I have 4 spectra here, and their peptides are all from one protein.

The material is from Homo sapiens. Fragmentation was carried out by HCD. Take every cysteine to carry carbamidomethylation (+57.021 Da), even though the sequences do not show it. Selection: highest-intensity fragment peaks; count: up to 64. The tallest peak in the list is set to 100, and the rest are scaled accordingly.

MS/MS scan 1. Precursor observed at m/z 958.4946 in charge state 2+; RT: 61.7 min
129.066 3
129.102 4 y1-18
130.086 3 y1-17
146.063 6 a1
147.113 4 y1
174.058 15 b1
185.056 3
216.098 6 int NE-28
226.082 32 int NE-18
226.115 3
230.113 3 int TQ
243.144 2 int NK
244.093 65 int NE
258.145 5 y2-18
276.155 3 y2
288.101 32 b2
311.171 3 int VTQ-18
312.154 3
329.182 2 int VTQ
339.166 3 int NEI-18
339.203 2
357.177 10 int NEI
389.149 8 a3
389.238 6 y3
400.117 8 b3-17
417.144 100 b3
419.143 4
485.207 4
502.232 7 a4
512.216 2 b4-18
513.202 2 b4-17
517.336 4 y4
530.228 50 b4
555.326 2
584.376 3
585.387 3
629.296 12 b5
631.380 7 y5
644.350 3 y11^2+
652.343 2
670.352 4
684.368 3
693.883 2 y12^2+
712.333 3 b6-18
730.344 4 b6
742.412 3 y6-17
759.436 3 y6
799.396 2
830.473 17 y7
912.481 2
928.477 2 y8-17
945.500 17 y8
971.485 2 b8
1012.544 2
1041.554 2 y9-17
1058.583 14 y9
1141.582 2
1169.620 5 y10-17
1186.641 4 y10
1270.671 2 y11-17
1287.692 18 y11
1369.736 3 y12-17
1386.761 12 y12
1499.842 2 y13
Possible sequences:
- [Acetyl]-MNEIVTQIDAQNKLEK | 0.99

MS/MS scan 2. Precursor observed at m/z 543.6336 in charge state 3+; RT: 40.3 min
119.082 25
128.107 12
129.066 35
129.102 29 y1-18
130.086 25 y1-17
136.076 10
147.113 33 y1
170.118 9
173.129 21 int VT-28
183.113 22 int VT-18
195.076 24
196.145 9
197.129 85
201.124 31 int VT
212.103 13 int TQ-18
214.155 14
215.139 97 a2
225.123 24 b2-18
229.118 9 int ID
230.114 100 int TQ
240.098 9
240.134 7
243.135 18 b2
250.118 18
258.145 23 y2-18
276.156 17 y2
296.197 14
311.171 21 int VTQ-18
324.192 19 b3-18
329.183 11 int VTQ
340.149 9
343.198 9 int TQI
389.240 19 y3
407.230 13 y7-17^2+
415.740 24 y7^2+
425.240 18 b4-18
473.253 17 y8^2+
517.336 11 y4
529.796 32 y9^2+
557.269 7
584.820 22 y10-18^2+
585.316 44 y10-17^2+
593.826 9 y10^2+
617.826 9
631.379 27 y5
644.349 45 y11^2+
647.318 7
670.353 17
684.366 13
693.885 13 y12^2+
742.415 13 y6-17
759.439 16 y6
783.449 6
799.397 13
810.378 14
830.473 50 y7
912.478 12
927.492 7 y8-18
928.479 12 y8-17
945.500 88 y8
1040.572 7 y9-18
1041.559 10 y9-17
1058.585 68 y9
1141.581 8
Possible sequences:
- EIVTQIDAQNKLEK | 0.99

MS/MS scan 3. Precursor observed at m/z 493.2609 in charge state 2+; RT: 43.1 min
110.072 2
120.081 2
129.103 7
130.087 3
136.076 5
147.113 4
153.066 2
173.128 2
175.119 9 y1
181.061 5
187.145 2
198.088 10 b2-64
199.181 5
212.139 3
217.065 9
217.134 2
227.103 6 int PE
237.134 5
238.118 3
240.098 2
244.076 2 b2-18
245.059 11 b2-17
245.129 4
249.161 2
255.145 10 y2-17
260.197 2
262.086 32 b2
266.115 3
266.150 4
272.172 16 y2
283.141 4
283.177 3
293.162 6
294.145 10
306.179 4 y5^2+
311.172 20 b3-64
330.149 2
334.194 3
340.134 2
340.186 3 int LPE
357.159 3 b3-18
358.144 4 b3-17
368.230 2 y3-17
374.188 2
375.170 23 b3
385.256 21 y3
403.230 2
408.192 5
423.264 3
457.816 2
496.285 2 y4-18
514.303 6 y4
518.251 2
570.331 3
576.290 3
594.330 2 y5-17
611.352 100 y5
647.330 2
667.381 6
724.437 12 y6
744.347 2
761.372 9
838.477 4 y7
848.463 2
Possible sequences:
- M[Oxidation]NLPEIPR | 0.99

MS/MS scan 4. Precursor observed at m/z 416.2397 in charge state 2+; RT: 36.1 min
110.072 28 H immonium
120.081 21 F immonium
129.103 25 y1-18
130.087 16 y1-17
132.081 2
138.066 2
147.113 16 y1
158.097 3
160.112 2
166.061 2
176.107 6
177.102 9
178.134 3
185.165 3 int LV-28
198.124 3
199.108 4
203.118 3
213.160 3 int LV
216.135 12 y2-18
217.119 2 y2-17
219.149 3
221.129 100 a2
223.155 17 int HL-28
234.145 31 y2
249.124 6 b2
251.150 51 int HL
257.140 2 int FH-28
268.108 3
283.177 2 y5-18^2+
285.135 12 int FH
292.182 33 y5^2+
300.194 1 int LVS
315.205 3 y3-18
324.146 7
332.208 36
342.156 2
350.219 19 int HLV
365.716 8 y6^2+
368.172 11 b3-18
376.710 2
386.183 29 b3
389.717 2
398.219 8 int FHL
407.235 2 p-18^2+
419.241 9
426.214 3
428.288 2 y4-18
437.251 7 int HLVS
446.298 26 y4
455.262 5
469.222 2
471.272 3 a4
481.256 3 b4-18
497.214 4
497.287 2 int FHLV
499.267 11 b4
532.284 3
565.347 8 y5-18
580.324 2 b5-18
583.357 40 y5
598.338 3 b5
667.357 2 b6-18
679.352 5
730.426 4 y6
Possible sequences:
- TFHLVSK | 0.99

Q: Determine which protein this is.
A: AP-3 complex subunit sigma-1 (AP3S1, Q92572).

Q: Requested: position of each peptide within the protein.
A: TFHLVSK (35-41), MNEIVTQIDAQNKLEK (134-149), EIVTQIDAQNKLEK (136-149), MNLPEIPR (168-175).

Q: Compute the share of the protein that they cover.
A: covered=31; length=193 residues; coverage=16%